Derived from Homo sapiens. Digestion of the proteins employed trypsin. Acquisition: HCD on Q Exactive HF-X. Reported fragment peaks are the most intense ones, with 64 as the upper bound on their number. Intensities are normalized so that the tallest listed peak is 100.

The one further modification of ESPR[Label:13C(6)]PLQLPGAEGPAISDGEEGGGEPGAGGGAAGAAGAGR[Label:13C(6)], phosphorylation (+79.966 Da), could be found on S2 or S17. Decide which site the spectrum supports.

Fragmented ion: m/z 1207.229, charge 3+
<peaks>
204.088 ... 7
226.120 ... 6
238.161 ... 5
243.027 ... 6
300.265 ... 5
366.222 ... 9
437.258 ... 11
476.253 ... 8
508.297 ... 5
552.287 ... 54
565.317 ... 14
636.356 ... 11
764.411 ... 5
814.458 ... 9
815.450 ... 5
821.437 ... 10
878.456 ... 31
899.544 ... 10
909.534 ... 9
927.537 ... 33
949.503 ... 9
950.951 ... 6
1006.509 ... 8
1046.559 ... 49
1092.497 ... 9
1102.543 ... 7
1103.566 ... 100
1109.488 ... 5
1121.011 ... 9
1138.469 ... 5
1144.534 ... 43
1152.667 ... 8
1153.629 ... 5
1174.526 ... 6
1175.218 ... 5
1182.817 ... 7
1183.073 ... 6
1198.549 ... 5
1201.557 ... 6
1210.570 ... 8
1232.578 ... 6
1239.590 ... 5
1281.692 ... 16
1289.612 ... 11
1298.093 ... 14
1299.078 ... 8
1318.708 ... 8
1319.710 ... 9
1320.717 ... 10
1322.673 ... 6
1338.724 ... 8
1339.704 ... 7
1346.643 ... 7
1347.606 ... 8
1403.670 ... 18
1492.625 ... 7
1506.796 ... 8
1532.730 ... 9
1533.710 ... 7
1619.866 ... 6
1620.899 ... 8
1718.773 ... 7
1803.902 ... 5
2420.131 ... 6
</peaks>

With the modification at S17, the peptide reads ESPR[Label:13C(6)]PLQLPGAEGPAIS[Phospho]DGEEGGGEPGAGGGAAGAAGAGR[Label:13C(6)]. b7 at 814.458, b8 at 927.537 and b12 at 1281.692 will fit S17 but will not fit S2.

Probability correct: 0.99
Fragment annotation:
1103.566 → y15
552.287 → y15(2+)
927.537 → b8
878.456 → y12
1403.670 → y19
1281.692 → b12
1298.093 → y32-98(2+)
565.317 → y7
636.356 → y8
1289.612 → y17
437.258 → y5
1320.717 → b13-18
821.437 → y11
899.544 → a8
814.458 → b7
1121.011 → y28-98(2+)
909.534 → b8-18
1092.497 → y27-98(2+)
366.222 → y4
1532.730 → y20
949.503 → y13
1006.509 → y14
1506.796 → b15
1152.667 → b11
476.253 → b4
1338.724 → b13
1299.078 → b26-17(2+)
1346.643 → y18
1718.773 → y22
1201.557 → p-17(3+)
226.120 → PGA internal
1619.866 → b16
764.411 → y10
508.297 → y6
1803.902 → b18-98
238.161 → y2